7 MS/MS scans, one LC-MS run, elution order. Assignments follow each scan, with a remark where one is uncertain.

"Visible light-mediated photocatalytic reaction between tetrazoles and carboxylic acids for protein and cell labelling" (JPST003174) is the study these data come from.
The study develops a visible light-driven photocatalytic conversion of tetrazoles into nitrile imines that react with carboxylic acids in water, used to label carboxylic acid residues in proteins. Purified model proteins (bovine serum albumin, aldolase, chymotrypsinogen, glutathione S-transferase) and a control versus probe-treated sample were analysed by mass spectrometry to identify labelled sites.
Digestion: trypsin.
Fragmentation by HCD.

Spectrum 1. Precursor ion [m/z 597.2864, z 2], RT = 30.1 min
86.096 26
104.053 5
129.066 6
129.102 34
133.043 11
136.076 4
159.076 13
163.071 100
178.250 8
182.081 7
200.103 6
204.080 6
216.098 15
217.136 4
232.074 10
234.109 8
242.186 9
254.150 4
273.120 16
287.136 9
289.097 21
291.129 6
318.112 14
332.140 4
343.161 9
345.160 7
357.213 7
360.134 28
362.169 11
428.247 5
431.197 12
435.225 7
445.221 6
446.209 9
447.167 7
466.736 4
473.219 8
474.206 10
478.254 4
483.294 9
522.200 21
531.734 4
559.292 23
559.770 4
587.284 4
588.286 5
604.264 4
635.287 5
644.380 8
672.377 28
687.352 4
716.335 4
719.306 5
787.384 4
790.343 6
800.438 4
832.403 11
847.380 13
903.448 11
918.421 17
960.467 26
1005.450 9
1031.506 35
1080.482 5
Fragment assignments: 163.071: y2 +SG, 234.109: y3 +A, 291.129: y4 +G, 362.169: y5 +A, 522.200: y6 +C(cam), 635.287: y7 +I, 1080.482: y11, 242.186: b2 +IK, 357.213: b3 +D, 428.247: b4 +A, 559.292: b5 +M, 672.377: b6 +I, 832.403: b7 +C(cam), 903.448: b8 +A, 960.467: b9 +G, 1031.506: b10 +A, 559.770: b11 2+ +S, 216.098: y3-H2O, 273.120: y4-H2O, 531.734: y11-H2O 2+, 644.380: a6, 588.286: precursor-H2O 2+, 129.066: internal-AG, 159.076: internal-AS, 200.103: internal-AGA, 204.080: internal-C(cam)A-CO, 232.074: internal-C(cam)A, 287.136: internal-AGAS, 289.097: internal-C(cam)AG, 318.112: internal-DAM, 345.160: internal-IC(cam)A, 360.134: internal-C(cam)AGA, 431.197: internal-DAMI, 446.209: internal-KDAM, 86.096: immonium L/I, 104.053: immonium M, 133.043: immonium C(cam)
Call: IKDAMIC(cam)AGASG (prob. 99%)
PTMs: carbamidomethylation on C7
Bonds covered: 11 of 11
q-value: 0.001
Specificity: one end was not made by the enzyme

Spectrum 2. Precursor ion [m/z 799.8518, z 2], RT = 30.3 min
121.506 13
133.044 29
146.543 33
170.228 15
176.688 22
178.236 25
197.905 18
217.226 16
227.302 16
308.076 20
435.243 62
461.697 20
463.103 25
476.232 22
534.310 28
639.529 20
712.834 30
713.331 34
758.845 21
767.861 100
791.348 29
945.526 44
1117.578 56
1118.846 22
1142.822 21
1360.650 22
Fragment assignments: 435.243: y3 +C(cam)KK, 534.310: y4 +V, 945.526: y9, 1117.578: y11 +GD, 712.834: y13 2+ +C(cam)M(ox), 1360.650: y13-CH4SO, 767.861: precursor-CH4SO 2+, 791.348: precursor-NH3 2+, 133.044: immonium C(cam), 713.331: y13 2+ 13C
Call: SSC(cam)M(ox)GDSGGPLVC(cam)KK (prob. 90%)
PTMs: carbamidomethylation on C3, oxidation on M4 and carbamidomethylation on C13
Bonds covered: 5 of 14
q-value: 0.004
Specificity: one end was not made by the enzyme

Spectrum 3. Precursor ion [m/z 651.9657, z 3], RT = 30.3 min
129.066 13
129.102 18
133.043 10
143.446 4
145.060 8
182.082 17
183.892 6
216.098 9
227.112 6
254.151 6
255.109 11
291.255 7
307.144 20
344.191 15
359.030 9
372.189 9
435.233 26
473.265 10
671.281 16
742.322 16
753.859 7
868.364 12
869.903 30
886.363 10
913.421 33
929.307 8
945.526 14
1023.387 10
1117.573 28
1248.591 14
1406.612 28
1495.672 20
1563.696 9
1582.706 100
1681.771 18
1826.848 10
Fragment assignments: 435.233: y3 +C(cam)KK, 945.526: y9, 473.265: y9 2+, 1117.573: y11 +GD, 1495.672: y14 +SC(cam)M, 1582.706: y15 +S, 1681.771: y16 +V, 869.903: y17 2+ +G, 913.421: y18 2+ +S, 129.066: b2 +GA, 216.098: b3 +S, 372.189: b5 +GV, 129.102: y1-H2O, 255.109: b4-H2O, 344.191: a5, 145.060: internal-SG, 133.043: immonium C(cam)
Call: GASGVSSC(cam)MGDSGGPLVC(cam)KK (prob. 90%)
PTMs: carbamidomethylation on C8 and carbamidomethylation on C18
Bonds covered: 8 of 19
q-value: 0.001
Specificity: one end was not made by the enzyme

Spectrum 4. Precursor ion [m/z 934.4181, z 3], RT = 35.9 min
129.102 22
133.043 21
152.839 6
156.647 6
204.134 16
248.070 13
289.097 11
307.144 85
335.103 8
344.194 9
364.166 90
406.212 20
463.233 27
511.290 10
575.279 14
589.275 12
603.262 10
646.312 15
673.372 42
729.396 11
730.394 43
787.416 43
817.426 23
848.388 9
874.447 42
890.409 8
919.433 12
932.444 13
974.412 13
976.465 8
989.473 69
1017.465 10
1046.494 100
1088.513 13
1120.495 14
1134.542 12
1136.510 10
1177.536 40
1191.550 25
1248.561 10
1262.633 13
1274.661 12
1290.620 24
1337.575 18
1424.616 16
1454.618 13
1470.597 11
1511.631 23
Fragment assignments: no ion series assigned
Call: none found

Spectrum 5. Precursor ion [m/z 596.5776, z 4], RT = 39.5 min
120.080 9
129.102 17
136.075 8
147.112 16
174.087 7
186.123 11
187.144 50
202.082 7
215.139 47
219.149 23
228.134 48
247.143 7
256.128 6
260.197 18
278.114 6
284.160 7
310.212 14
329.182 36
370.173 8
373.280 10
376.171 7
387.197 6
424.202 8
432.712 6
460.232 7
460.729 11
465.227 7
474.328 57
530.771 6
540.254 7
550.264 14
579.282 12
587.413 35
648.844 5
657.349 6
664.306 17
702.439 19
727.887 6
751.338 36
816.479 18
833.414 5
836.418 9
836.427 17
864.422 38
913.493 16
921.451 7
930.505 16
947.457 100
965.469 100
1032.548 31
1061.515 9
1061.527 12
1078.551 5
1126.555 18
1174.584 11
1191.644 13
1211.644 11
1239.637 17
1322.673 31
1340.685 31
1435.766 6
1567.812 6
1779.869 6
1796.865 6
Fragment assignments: 147.112: y1 +K, 260.197: y2 +L, 373.280: y3 +L, 187.144: y3 2+, 474.328: y4 +T, 587.413: y5 +I, 702.439: y6 +D, 816.479: y7 +N, 247.143: b2 +VF, 1126.555: b9, 1239.637: b10 +L, 1340.685: b11 +T, 1567.812: b13 +IN, 1796.865: b15 +ND, 129.102: y1-H2O, 913.493: y8-NH3, 1322.673: b11-H2O, 1435.766: b12-H2O, 1779.869: b15-NH3, 219.149: a2, 1211.644: a10, 329.182: internal-TIN, 120.080: immonium F, 136.075: immonium Y
Call: VFKNSK(cm)YNSLTINNDITLLK (prob. 35%); else VFK(cm)NSKYNSLTINNDITLLK (prob. 35%)
The site of the modification is ambiguous.

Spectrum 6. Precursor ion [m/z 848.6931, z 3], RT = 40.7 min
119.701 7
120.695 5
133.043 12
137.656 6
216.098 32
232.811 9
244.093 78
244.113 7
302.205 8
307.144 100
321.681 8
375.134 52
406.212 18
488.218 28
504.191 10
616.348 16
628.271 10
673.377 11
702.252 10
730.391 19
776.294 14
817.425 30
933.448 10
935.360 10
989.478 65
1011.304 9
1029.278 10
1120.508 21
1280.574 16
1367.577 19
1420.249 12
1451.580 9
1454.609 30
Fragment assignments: 307.144: y2 +C(cam)K, 406.212: y3 +V, 616.348: y5 +PL, 673.377: y6 +G, 730.391: y7 +G, 817.425: y8 +S, 989.478: y10 +GD, 1120.508: y11 +M, 1367.577: y13 +SC(cam), 1454.609: y14 +S, 244.093: b2 +(cam)-DA, 375.134: b3 +M, 488.218: b4 +I, 216.098: a2, 133.043: immonium C(cam)
Call: (cam)-DAMIC(cam)AGASGVSSC(cam)MGDSGGPLVC(cam)K (prob. 65%); else D(cam)AMIC(cam)AGASGVSSC(cam)MGDSGGPLVC(cam)K (prob. 5%)
The site of the modification is ambiguous.

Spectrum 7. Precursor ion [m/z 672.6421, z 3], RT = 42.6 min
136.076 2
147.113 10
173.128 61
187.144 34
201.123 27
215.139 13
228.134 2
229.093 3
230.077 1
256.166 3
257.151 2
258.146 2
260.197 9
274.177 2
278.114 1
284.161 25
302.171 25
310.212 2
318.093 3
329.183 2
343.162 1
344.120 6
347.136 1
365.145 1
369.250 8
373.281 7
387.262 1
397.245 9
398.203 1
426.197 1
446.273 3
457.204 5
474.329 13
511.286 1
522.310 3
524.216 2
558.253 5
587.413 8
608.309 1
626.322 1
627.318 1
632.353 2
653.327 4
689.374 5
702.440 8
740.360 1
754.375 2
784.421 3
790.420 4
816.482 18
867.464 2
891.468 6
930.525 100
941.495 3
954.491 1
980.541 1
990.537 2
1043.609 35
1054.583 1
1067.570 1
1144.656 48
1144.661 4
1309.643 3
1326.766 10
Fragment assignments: 446.273: y4, 632.353: y5 +W, 689.374: y6 +G, 790.420: y7 +T, 891.468: y8 +T, 990.537: y9 +V, 318.093: b3 +SDD
Call: SDDFAAGTTC(cam)VTTGWGLTR (prob. 90%)
PTMs: carbamidomethylation on C10
Bonds covered: 7 of 18
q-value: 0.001
Specificity: one end was not made by the enzyme